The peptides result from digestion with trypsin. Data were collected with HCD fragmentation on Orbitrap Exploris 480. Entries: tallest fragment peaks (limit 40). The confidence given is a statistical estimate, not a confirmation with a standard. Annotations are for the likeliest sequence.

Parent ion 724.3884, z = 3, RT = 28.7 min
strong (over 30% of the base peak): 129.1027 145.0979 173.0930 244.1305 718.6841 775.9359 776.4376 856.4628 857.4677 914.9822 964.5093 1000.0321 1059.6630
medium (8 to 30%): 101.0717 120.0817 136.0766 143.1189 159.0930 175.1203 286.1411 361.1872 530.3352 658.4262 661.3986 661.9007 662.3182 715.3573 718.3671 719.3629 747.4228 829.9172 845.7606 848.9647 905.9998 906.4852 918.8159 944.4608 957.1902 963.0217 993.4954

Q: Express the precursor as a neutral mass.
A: The calculation (m/z − 1.00728) × 3 returns 2170.143 Da.

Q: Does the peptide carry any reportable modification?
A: The answer is no.

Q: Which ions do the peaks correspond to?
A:
Imm-Y: 136.0766
a2: 145.0979
b2: 173.0930
y1: 175.1203
b3: 244.1305
int(AVD): 286.1411
y4: 530.3352
y5: 658.4262
y11++: 661.3986
y11++ 13C: 661.9007
y13++: 747.4228
y14++: 775.9359
y14++ 13C: 776.4376
y15++: 857.4677
y16++: 914.9822
y17++: 964.5093
y18++: 1000.0321
y9: 1059.6630

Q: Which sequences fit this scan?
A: TAAVDYGGDYVSSVKKIIER [0.99]

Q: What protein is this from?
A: Hut operon positive regulatory protein (DEACI_2584, A0A8S0W3V9), residues 38 to 57.

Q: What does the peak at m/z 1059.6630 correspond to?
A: The peak at m/z 1059.6630 is y9: the last 9 residues (SSVKKIIER), charge 1+.

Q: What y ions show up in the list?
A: y1, y4, y5, y9, y11, y13, y14, y15, y16, y17 and y18.

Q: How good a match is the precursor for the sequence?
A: That is an error of +7.5 ppm, since the calculated m/z is 724.3829.